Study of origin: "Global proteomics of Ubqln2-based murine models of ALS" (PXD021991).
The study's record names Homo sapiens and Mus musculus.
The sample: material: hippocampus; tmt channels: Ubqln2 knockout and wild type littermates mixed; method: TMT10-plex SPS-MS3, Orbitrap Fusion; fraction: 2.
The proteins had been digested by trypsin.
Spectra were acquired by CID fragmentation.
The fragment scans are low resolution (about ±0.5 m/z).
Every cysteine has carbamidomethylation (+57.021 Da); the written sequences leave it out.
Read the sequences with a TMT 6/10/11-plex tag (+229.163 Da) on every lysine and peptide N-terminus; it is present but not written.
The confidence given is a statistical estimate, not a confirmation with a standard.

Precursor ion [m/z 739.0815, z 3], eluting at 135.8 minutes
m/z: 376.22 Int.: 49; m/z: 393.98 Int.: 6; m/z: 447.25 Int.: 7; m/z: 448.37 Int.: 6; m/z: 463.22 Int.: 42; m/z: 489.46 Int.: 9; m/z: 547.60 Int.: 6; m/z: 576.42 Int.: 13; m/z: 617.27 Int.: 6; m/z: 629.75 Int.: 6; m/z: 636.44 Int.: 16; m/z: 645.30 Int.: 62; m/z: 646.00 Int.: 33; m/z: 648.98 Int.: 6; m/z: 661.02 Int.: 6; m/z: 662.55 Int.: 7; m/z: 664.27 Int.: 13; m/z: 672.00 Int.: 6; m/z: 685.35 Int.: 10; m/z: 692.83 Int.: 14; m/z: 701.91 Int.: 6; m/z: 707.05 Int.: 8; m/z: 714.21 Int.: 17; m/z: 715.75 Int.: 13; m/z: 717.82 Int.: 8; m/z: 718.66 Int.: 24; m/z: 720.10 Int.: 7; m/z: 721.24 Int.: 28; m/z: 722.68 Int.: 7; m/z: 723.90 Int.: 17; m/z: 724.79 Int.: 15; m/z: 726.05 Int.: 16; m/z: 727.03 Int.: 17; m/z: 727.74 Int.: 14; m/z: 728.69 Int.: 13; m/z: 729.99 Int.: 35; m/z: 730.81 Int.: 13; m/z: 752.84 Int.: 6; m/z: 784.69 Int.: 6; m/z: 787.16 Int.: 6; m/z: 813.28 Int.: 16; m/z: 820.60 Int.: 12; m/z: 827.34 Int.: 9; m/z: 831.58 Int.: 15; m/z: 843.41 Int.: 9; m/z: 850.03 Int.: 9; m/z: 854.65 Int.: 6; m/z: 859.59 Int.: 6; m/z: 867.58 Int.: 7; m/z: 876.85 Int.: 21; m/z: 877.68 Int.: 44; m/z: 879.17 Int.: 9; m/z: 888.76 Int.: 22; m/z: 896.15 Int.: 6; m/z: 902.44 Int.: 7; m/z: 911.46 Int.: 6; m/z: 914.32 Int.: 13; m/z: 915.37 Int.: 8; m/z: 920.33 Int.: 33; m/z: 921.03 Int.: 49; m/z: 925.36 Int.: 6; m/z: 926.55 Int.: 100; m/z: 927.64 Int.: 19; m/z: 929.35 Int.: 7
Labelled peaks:
y1 376.22
y2 463.22
y3 576.42
y6 843.41
y10^2 645.30
y11^2 701.91
b5 813.28
b6 926.55
b13^2 820.60
b14^2 876.85
b15^2 920.33
b6+i 927.64
Candidates, best first:
#1 EEDPIIPFSDGPIISK, 0.99
Modifications: only the fixed ones | Elemental formula: C96[13C]8H165N19[15N]2O31 | Calculated mass: 2214.2189 Da | Share of listed intensity explained: 37% | Residues the ladder does not order: E1-I5, P7-D10, G11-I13